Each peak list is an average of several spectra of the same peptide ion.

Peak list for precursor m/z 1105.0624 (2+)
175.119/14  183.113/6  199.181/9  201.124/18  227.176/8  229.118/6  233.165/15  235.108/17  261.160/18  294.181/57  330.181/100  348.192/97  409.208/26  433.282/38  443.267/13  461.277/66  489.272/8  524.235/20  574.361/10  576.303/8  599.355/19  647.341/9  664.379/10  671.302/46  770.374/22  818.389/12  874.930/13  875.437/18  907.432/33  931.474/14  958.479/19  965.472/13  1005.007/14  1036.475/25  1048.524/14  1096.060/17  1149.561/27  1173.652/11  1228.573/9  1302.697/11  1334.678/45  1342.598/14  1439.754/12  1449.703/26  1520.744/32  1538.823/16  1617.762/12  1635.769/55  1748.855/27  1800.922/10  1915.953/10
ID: ISFLIDADGKIEHVFDDFK (prob. 99%)
PTMs: none | Calculated monoisotopic mass: 2208.1103 Da | Matched intensity: 92% | From protein: Peroxiredoxin Bcp (bcp, P0AE52) | Species: Escherichia coli
Fragment matches:
- b3-H2O+, 330.181
- b3+, 348.192
- b4+, 461.277
- y2+, 294.181
- y14+, 1635.769
- y5+, 671.302
- y11+, 1334.678
- a4+, 433.282
- y7+, 907.432
- y13+, 1520.744
- y9+, 1149.561
- y15+, 1748.855
- y12+, 1449.703
- y3+, 409.208
- y8+, 1036.475
- y6+, 770.374
- y4+, 524.235
- b17++, 958.479
- b2+, 201.124
- internal FL, 261.160
- y15++ M+1, 875.437
- parent-H2O++, 1096.060
- internal SF, 235.108
- b14+, 1538.823
- internal FL-CO, 233.165
- y17++, 1005.007
- y16++, 931.474
- y18++, 1048.524
- y15++, 874.930
- b4-H2O+, 443.267
- y14-H2O+, 1617.762
- y14++, 818.389
- b13+, 1439.754
- b12+, 1302.697
- b11+, 1173.652
- b17+, 1915.953
- b5+, 574.361
- b16+, 1800.922
- internal LI-CO, 199.181
- internal FLID, 489.272
- internal LI, 227.176
- b2-H2O+, 183.113
- internal ID, 229.118

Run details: Organism: Escherichia coli. Fragmented using HCD.